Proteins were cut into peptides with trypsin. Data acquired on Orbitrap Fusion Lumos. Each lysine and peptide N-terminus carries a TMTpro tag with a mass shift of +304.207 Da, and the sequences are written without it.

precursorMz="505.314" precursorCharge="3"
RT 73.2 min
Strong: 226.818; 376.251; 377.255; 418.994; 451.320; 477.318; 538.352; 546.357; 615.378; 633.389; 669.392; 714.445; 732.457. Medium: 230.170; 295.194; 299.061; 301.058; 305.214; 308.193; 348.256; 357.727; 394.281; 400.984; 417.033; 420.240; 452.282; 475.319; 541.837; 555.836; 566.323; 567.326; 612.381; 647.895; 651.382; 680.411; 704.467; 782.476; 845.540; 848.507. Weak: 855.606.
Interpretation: AVASVLMSK
Confidence: 99%
PTMs: only the fixed ones
Calculated monoisotopic mass: 1512.9195 Da
Share of listed intensity explained: 58%
Bond coverage: 8 of 8
Observed mass: 1512.920 Da
Marked peaks: 451.320 -> y1, 538.352 -> y2, 669.392 -> y3, 782.476 -> y4, 376.251 -> b1, 475.319 -> b2, 546.357 -> b3, 633.389 -> b4, 732.457 -> b5, 845.540 -> b6, 651.382 -> y3-H2O, 615.378 -> b4-H2O, 714.445 -> b5-H2O, 348.256 -> a1, 704.467 -> a5, 305.214 -> cleaved tag